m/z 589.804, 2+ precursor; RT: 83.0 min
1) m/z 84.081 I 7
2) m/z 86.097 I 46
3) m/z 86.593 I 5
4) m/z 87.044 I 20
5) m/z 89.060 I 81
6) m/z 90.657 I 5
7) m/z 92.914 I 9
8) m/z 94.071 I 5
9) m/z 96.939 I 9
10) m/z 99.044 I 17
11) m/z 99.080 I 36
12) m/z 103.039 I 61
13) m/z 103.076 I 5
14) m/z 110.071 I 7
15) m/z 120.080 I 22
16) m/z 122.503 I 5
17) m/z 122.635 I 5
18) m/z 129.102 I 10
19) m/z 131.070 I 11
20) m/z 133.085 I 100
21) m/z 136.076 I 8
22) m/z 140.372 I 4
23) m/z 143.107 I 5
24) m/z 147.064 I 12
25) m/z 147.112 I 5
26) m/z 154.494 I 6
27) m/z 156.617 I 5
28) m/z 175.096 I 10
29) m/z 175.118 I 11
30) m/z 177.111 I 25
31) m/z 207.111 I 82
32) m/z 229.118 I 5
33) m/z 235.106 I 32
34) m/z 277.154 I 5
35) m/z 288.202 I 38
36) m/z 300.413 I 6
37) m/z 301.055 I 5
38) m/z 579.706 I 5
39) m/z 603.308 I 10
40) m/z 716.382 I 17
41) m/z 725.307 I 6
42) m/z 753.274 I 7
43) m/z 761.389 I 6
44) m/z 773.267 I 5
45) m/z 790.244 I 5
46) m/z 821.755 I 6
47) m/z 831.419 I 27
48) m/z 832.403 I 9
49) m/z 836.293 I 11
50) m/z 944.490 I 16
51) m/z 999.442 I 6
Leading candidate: SFLDLEADLR
Estimated probability: 0.99
Modified residues: none
Calculated monoisotopic mass: 1177.5979 Da
Explained intensity: 35%
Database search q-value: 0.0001
Source protein: Transcriptional regulatory protein DevR (DosR) (devR, A0A0K2G7Q0)
Matched peaks: [(86.097, "Imm-L/I"), (120.080, "Imm-F"), (175.118, "y1"), (207.111, "a2"), (235.106, "b2"), (288.202, "y2"), (603.308, "y5"), (716.382, "y6"), (831.419, "y7"), (944.490, "y8")]

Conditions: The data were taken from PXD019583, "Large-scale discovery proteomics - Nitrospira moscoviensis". Organism: Nitrospira moscoviensis. Conditions of this sample: run type: fraction series; strain: M-1; genome: NZ_CP011801.1; material: cells; medium: NOB mineral salts medium with nitrite; setting: membrane bioreactor, steady state; extract: soluble protein fraction, high pH reversed-phase fractionated; fraction: high pH fraction 4. Digestion: trypsin. Data acquired on Q Exactive.